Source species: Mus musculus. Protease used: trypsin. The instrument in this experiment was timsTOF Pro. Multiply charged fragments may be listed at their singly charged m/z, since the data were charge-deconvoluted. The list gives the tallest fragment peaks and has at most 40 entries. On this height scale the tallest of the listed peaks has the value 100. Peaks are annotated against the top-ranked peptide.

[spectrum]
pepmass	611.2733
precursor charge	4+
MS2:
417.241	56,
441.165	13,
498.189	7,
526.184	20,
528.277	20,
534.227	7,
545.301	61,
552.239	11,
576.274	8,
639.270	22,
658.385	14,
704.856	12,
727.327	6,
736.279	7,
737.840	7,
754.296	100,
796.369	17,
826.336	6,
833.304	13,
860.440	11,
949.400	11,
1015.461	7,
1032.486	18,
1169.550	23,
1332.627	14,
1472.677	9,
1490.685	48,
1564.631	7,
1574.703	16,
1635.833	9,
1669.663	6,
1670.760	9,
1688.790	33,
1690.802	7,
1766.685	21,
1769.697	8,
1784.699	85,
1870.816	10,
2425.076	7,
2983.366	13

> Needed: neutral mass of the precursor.
2441.064 Da, found by subtracting 1.00728 from the m/z and multiplying the difference by 4.

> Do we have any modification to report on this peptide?
Negative.

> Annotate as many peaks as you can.
y3	417.241
a5	498.189
b5	526.184
y4-17	528.277
y4	545.301
y10-18^2	576.274
b6	639.270
y5	658.385
b7-18	736.279
b7	754.296
y14^2	796.369
b16-18^2	826.336
y7	860.440
b18^2	949.400
y9-17	1015.461
y9	1032.486
y10	1169.550
y11	1332.627
y13-18	1472.677
y13	1490.685
b15-18	1564.631
y14-17	1574.703
b16	1669.663
y15-18	1670.760
y15	1688.790
b17-18	1766.685
b17	1784.699

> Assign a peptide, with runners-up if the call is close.
SDEHGIDPTGTYHGDSDLQLER (high)

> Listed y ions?
y3, y4, y5, y7, y9, y10, y11, y13, y14 and y15.

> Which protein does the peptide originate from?
Tubulin beta-4A chain (Tubb4a, Q9D6F9), residues 25 to 46; it is shared, with other genes numbering 1.

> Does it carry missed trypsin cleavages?
Zero missed sites.

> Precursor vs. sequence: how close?
Taking 611.2756 as the calculated m/z, the error equals -3.7 ppm.